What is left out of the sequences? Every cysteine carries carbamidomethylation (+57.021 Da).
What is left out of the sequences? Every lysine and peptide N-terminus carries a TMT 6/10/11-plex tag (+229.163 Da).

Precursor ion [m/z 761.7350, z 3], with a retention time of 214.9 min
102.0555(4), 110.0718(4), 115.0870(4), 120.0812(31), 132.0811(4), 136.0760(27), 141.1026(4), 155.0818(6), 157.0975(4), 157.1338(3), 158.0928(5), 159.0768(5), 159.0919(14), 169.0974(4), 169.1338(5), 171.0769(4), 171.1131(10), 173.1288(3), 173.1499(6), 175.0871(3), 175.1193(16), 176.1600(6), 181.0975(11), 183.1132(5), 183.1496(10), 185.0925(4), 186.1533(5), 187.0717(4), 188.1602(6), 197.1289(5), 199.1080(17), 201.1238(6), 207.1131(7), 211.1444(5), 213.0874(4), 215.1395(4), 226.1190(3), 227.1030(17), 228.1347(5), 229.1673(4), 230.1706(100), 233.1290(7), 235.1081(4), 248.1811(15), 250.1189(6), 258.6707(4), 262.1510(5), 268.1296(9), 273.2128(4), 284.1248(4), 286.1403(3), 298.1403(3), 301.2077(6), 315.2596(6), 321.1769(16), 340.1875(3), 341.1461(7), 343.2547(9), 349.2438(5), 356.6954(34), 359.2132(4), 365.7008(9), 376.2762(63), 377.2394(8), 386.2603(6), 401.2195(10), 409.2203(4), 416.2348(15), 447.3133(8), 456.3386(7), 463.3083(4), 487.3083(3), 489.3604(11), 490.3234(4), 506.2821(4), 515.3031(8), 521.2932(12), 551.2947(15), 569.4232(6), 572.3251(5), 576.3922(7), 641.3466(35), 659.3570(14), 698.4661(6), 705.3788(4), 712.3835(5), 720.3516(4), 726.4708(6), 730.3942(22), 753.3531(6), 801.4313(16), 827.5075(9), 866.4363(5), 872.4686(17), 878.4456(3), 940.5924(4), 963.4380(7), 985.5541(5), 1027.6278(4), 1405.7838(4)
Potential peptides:
1. ADVGSAAALPTSFLSDAAFSR (confidence 99%)
Modifications: only the fixed ones; Molecular formula: C98[13C]4H160N25[15N]O33; Calculated monoisotopic mass: 2282.1746 Da; Bond coverage: 15 of 20; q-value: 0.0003; Protein's organism: Emiliania huxleyi
Assignments: 120.0812: immonium F, 158.0928: y1-NH3, 175.1193: y1, 230.1706: cleaved tag, 262.1510: y2, 268.1296: internal-PTS-H2O, 273.2128: a1, 286.1403: internal-PTS, 301.2077: b1, 409.2203: y3, 416.2348: b2, 487.3083: a3, 515.3031: b3, 551.2947: y5, 572.3251: b4, 641.3466: b5-H2O, 659.3570: b5, 712.3835: b6-H2O, 730.3942: b6, 753.3531: y7, 801.4313: b7, 866.4363: y8, 872.4686: b8, 985.5541: b9

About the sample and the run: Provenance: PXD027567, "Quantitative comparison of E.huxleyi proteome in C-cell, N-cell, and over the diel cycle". This sample is of Emiliania huxleyi origin. Protein cleavage by trypsin. For these measurements the instrument was Q Exactive HF and fragmentation was done by HCD.